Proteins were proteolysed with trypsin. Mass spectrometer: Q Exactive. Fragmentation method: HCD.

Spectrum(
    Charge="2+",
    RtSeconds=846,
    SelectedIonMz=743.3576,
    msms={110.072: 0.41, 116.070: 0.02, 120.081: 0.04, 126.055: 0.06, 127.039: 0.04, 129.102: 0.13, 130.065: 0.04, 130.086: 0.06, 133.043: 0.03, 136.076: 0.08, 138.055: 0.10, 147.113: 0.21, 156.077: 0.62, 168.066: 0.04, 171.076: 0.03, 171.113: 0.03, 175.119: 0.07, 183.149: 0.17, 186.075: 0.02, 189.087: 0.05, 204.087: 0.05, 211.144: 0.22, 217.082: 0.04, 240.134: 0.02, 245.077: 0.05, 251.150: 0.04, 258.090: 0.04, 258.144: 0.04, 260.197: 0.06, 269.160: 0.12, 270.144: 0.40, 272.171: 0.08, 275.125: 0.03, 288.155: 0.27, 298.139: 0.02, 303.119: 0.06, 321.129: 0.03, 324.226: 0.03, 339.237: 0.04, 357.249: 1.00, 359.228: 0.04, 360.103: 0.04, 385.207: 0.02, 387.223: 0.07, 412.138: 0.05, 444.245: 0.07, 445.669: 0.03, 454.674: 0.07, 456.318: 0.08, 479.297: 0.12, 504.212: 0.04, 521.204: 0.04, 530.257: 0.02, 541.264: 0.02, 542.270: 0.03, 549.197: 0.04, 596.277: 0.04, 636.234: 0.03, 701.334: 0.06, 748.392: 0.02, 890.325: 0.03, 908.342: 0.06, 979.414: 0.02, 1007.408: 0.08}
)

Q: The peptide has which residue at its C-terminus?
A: Histidine [H].

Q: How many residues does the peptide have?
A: Residue count: 13.

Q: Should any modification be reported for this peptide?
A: Yes: carbamidomethylation on C2.

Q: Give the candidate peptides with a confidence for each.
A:
1. NC(cam)HHSGSQVPLIH, very high

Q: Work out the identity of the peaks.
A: 156.077 [y1 +H] | 269.160 [y2 +I] | 479.297 [y4 +PL] | 412.138 [b3 +NC(cam)H] | 549.197 [b4 +H] | 636.234 [b5 +S] | 908.342 [b8 +GSQ] | 454.674 [b8^2+] | 1007.408 [b9 +V] | 504.212 [b9^2+] | 251.150 [y2-18] | 890.325 [b8-18] | 445.669 [b8-18^2+] | 521.204 [a4] | 979.414 [a9] | 324.226 [int. PLI] | 110.072 [immonium H] | 133.043 [immonium C(cam)]

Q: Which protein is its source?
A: Non-secretory ribonuclease (RNASE2, P10153), residues 97 to 109.

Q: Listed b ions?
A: b3, b4, b5, b8 and b9.

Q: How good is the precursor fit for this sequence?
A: Expected m/z 743.3544; deviation +4.3 ppm.

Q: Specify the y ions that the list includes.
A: y1, y2 and y4.